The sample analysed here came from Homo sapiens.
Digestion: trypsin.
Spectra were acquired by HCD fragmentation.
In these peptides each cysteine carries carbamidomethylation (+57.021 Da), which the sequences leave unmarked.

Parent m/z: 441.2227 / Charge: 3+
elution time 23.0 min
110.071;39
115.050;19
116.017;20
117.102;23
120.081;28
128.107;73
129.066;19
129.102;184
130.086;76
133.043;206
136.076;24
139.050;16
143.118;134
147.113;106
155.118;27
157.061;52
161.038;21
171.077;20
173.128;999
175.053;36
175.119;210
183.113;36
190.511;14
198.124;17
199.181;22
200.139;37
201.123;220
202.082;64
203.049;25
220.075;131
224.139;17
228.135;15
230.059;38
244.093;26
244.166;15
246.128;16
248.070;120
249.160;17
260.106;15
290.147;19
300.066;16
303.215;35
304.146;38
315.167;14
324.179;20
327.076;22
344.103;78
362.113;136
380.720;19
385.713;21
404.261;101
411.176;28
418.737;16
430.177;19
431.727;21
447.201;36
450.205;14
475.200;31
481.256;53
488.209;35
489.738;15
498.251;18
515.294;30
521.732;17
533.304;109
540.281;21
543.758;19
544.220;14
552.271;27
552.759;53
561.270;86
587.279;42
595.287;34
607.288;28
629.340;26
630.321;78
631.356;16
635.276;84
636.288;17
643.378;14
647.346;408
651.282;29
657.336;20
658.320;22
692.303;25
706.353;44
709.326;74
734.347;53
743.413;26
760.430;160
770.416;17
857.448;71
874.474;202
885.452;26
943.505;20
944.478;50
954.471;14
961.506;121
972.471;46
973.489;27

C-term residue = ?
It is arginine (R).

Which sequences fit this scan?
TVCSNINETKR (0.99)

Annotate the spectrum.
a_2 173.128, y_5 647.346, b_2 201.123, y_1 175.119, imm(C(cam)) 133.043, y_7 874.474, y_6 760.430, internal CSN 362.113, internal CS-28 220.075, y_8 961.506, internal CS 248.070, y_4 533.304, y_3 404.261, y_9^2 561.270, y_5-17 630.321, internal CSN-18 344.103, y_7-17 857.448, internal SN 202.082, y_9-17^2 552.759, y_8^2 481.256, y_8-17 944.478, internal CS-18 230.059, internal NI-28 200.139, b_2-18 183.113, y_2 303.215, internal CSNI 475.200, y_4-18 515.294, y_9-18^2 552.271, y_5-18 629.340, internal NE 244.093, y_5^2 324.179, y_6^2 380.720, b_4-18 430.177, internal NI 228.135, internal VC 260.106, b_5-18 544.220, internal SNI 315.167

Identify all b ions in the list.
b2.

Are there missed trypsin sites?
1 altogether: after K10.

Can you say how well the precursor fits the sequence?
The theoretical m/z is 441.2225, which gives an error of +0.5 ppm.